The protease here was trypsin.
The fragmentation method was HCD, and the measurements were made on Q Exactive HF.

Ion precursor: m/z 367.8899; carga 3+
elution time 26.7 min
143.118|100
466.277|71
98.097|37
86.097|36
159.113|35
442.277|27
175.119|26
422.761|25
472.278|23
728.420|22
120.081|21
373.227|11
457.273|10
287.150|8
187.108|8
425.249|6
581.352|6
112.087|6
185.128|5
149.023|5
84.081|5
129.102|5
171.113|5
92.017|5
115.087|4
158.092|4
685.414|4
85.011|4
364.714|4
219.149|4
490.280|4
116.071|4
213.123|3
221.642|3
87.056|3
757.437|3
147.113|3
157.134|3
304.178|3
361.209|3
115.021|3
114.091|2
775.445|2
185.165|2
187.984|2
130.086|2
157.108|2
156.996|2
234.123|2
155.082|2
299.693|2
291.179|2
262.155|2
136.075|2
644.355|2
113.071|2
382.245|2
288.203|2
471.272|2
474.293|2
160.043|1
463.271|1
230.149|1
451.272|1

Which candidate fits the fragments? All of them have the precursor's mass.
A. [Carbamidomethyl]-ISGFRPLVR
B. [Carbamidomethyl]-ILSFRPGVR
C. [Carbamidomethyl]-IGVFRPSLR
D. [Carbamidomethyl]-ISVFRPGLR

Best fit: D
The number of matched b and y ions is 4 for A, 3 for B, 5 for C and 10 for D.

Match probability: 90%
Ion assignments:
ion	m/z
Imm-L/I	86.097
Imm-R-NH3	112.087
Imm-F	120.081
a1	143.118
int(PG)	155.082
y1-H2O	157.108
y1-NH3	158.092
int(SV-CO)	159.113
b1	171.113
y1	175.119
int(SV)	187.108
y4++	221.642
a2	230.149
y2	288.203
y5-NH3++	291.179
y5++	299.693
int(FR)	304.178
y6-NH3++	364.714
y6++	373.227
y7++	422.761
y4-NH3	425.249
y4	442.277
y8-H2O++	457.273
y8++	466.277
int(SVFR)	490.280
y5-NH3	581.352
y6-NH3	728.420
b6	757.437